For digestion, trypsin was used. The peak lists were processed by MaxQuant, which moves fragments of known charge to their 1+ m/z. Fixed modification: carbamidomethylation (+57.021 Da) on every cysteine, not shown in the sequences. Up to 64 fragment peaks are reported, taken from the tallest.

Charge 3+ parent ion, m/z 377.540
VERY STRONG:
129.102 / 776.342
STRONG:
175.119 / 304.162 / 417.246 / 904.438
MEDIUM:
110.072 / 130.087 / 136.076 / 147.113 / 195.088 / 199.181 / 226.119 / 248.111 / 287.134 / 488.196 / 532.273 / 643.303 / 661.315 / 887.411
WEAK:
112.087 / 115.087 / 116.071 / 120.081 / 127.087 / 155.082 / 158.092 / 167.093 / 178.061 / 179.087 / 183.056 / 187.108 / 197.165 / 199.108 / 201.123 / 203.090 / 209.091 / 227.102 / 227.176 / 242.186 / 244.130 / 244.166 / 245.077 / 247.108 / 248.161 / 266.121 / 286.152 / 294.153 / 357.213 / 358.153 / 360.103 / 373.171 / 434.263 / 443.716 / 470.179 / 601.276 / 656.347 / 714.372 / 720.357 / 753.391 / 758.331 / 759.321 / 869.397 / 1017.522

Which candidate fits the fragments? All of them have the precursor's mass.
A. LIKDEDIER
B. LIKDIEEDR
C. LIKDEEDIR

A

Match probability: 0.99
Assigned peaks: imm R-NH3 (112.087); y1-NH3 (158.092); y1 (175.119); a2 (199.181); b2 (227.176); internal IK (242.186); internal KD (244.130); internal DE (245.077); y2-H2O (286.152); y2-NH3 (287.134); y2 (304.162); internal IKD (357.213); internal DED (360.103); internal KDE (373.171); y3 (417.246); y7-H2O²⁺ (443.716); internal KDED (488.196); y4 (532.273); y5-H2O (643.303); y5 (661.315); b6 (714.372); y6-H2O (758.331); y6-NH3 (759.321); y6 (776.342); y7-NH3 (887.411); y7 (904.438); y8 (1017.522)